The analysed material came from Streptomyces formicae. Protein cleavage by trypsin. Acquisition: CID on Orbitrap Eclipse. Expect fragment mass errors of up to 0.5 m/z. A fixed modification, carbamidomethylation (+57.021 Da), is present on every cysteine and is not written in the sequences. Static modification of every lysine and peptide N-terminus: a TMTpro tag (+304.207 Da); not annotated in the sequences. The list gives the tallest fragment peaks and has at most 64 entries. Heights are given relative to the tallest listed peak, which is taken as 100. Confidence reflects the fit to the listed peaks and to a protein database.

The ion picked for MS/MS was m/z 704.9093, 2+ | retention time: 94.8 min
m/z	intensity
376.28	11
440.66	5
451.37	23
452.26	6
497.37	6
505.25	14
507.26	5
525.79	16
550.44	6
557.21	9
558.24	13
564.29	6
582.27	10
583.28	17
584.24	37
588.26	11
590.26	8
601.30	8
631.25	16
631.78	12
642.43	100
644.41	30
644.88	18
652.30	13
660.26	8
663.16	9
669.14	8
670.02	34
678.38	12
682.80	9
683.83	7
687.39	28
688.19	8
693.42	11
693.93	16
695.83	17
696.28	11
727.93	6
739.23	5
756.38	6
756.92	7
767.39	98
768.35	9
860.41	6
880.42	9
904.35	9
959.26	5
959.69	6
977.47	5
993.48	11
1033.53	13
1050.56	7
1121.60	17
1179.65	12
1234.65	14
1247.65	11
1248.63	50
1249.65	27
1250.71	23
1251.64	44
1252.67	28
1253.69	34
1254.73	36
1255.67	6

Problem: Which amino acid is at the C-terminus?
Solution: Arginine, symbol R.

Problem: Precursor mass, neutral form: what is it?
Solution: Subtract 1.00728 from the m/z and multiply the result by 2: 1407.804 Da.

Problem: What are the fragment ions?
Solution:
642.43  y(6)
904.35  y(8) +FD
1033.53  y(9) +E
376.28  b(1) +A
505.25  b(2) +E
652.30  b(3) +F
767.39  b(4) +D
880.42  b(5) +L
993.48  b(6) +L
1050.56  b(7) +G
1121.60  b(8) +A
1234.65  b(9) +L
695.83  p-H2O^2
768.35  b(4)+i

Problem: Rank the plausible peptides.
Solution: AEFDLLGALR - 99%

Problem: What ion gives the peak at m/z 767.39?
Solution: The ion at m/z 767.39 is b(4), corresponding to the first 4 residues (AEFD), charge 1+.

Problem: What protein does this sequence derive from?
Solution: Transcriptional regulator, MarR family (KY5_0941c, A0A291Q2L3), residues 64 to 73.

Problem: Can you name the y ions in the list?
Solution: y6, y8 and y9.

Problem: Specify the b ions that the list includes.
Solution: b1, b2, b3, b4, b5, b6, b7, b8 and b9.